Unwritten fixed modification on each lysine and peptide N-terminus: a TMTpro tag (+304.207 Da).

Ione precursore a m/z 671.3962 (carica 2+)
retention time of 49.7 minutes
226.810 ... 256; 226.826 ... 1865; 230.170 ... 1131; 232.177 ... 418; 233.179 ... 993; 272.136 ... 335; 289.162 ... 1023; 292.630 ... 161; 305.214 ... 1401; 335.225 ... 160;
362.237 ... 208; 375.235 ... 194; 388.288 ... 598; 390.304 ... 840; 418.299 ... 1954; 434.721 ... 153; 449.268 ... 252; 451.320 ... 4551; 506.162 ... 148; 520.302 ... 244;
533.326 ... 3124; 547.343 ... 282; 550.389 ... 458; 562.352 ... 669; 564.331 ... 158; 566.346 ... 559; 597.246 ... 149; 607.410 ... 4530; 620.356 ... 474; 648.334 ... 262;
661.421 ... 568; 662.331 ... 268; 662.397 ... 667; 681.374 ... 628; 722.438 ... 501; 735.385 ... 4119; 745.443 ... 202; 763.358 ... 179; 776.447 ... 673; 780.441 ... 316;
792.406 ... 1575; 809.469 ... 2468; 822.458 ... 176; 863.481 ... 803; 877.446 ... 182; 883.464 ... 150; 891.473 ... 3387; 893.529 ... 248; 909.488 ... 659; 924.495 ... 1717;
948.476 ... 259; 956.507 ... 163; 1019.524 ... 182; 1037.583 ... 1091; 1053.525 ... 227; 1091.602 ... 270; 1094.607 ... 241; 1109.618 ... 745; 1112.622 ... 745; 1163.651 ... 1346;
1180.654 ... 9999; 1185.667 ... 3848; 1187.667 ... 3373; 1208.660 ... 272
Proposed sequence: LDSDGVK, probability 99%
Calculated mass: 1340.7797 Da
Error: -1.4 ppm
Observed mass: 1340.778 Da
Explained peaks:
226.810 ... 256 [?]; 226.826 ... 1865 [?]; 230.170 ... 1131 [?]; 232.177 ... 418 [?]; 233.179 ... 993 [?]; 272.136 ... 335 [?]; 289.162 ... 1023 [?]; 292.630 ... 161 [?]; 305.214 ... 1401 [cleaved tag]; 335.225 ... 160 [?];
362.237 ... 208 [?]; 375.235 ... 194 [?]; 388.288 ... 598 [?]; 390.304 ... 840 [a1]; 418.299 ... 1954 [b1]; 434.721 ... 153 [?]; 449.268 ... 252 [?]; 451.320 ... 4551 [y1]; 506.162 ... 148 [?]; 520.302 ... 244 [?];
533.326 ... 3124 [b2]; 547.343 ... 282 [?]; 550.389 ... 458 [y2]; 562.352 ... 669 [?]; 564.331 ... 158 [?]; 566.346 ... 559 [?]; 597.246 ... 149 [?]; 607.410 ... 4530 [y3]; 620.356 ... 474 [b3]; 648.334 ... 262 [?];
661.421 ... 568 [?]; 662.331 ... 268 [?]; 662.397 ... 667 [prec-H2O²⁺]; 681.374 ... 628 [?]; 722.438 ... 501 [y4]; 735.385 ... 4119 [b4]; 745.443 ... 202 [?]; 763.358 ... 179 [?]; 776.447 ... 673 [?]; 780.441 ... 316 [?];
792.406 ... 1575 [b5]; 809.469 ... 2468 [y5]; 822.458 ... 176 [?]; 863.481 ... 803 [a6]; 877.446 ... 182 [?]; 883.464 ... 150 [?]; 891.473 ... 3387 [b6]; 893.529 ... 248 [?]; 909.488 ... 659 [?]; 924.495 ... 1717 [y6];
948.476 ... 259 [?]; 956.507 ... 163 [?]; 1019.524 ... 182 [?]; 1037.583 ... 1091 [?]; 1053.525 ... 227 [?]; 1091.602 ... 270 [?]; 1094.607 ... 241 [?]; 1109.618 ... 745 [?]; 1112.622 ... 745 [?]; 1163.651 ... 1346 [?];
1180.654 ... 9999 [?]; 1185.667 ... 3848 [?]; 1187.667 ... 3373 [?]; 1208.660 ... 272 [?]

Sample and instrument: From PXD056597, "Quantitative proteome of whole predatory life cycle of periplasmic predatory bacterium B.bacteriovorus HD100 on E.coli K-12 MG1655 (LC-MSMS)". Sample origin: Bdellovibrio bacteriovorus HD100. Sample details: strain: HD100 and K-12 MG1655; material: cell pellet; genotype: wild type; medium: Ca/HEPES buffer. Digestion was done with trypsin. Note that the instrument was Orbitrap Fusion Lumos.